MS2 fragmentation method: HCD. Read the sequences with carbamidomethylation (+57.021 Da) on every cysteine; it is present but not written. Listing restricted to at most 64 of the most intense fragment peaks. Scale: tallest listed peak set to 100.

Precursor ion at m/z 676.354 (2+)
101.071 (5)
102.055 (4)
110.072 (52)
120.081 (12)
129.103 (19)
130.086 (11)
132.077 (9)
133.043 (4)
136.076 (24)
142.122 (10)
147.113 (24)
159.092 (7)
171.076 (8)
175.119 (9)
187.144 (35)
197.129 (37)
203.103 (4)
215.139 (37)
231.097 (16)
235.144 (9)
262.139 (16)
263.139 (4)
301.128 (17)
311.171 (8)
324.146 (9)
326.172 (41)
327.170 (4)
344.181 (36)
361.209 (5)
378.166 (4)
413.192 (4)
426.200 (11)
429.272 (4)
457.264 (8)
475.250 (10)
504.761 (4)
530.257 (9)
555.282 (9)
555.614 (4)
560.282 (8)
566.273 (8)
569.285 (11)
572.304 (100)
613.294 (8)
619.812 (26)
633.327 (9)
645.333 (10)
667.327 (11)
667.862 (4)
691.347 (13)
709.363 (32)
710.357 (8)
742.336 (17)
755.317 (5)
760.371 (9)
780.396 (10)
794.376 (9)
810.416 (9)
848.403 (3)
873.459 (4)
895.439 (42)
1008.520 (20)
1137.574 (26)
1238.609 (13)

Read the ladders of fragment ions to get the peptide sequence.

The precursor ion at m/z 676.354 carries charge 2+, so its neutral mass is 1350.693 Da.

y series from the C-terminal end, starting value H2O + H+ (19.018):
y1 147.113: +128.095 = K
y2 262.139: +115.026 = D
y3 361.209: +99.070 = V
y4 475.250: +114.041 = N
y5 572.304: +97.054 = P
y6 709.363: +137.059 = H
y7 895.439: +186.076 = W
y8 1008.520: +113.081 = L/I
y9 1137.574: +129.054 = E
y10 1238.609: +101.035 = T
Interval from the last y ion to the full peptide (MH+): 113.09 = L/I

b series (read from the N-terminus; start 1.007, a proton):
b2 215.139: +214.132 = a gap that fits L/I + T (order open)
b3 344.181: +129.042 = E
b4 457.264: +113.083 = L/I
b6 780.396: +323.132 = a gap that fits H + W (order open)

The sequence assigned to this spectrum is ITEIWHPNVDK, and its computed mass is 1350.693 Da. The mass differences alone cannot distinguish L from I.

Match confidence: almost certain
Annotation: immonium E 102.06, immonium H 110.07, y1-18 129.10, y1-17 130.09, y1 147.11, immonium W 159.09, a2 187.14, b2-18 197.13, TE-28 internal 203.10, b2 215.14, TE internal 231.10, y2 262.14, PNV internal 311.17, WH internal 324.15, b3-18 326.17, b3 344.18, y3 361.21, PNVD internal 426.20, a4 429.27, b4 457.26, y4 475.25, y8^2+ 504.76, TEIW internal 530.26, y5-17 555.28, y9-18^2+ 560.28, EIWH internal 566.27, y9^2+ 569.29, y5 572.30, y10^2+ 619.81, y6-18 691.35, y6 709.36, b6 780.40, y7 895.44, y8 1008.52, y9 1137.57, y10 1238.61